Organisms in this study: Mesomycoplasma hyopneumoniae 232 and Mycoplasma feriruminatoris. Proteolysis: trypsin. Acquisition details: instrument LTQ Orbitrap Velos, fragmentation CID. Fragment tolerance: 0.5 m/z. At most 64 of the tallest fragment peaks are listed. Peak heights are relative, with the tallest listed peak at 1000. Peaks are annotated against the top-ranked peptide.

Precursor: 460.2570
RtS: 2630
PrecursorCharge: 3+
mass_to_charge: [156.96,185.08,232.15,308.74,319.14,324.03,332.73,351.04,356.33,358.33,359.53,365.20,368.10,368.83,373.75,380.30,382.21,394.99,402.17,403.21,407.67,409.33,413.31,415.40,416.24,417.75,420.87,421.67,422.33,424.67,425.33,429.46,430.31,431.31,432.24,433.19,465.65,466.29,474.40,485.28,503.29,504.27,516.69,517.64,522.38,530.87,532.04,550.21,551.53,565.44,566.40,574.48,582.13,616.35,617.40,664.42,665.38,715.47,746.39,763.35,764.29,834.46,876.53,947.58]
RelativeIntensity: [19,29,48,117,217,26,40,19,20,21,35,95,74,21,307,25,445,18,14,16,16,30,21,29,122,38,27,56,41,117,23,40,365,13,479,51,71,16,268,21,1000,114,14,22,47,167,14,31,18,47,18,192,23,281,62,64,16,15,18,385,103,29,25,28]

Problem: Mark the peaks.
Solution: 232.15 -> y2 | 308.74 -> y6++ | 319.14 -> y3 | 332.73 -> b6++ | 358.33 -> y7++ | 365.20 -> b3 | 382.21 -> b7++ | 415.40 -> y8++ | 432.24 -> y4 | 433.19 -> y4 M+1 | 474.40 -> b9++ | 485.28 -> y5-H2O | 503.29 -> y5 | 504.27 -> y5 M+1 | 530.87 -> b10++ | 550.21 -> b5 | 574.48 -> b11++ | 616.35 -> y6 | 617.40 -> y6 M+1 | 664.42 -> b6 | 665.38 -> b6 M+1 | 715.47 -> y7 | 763.35 -> b7 | 764.29 -> b7 M+1 | 876.53 -> b8 | 947.58 -> b9

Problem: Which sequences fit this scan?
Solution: LHNNANVIALSGR - 0.99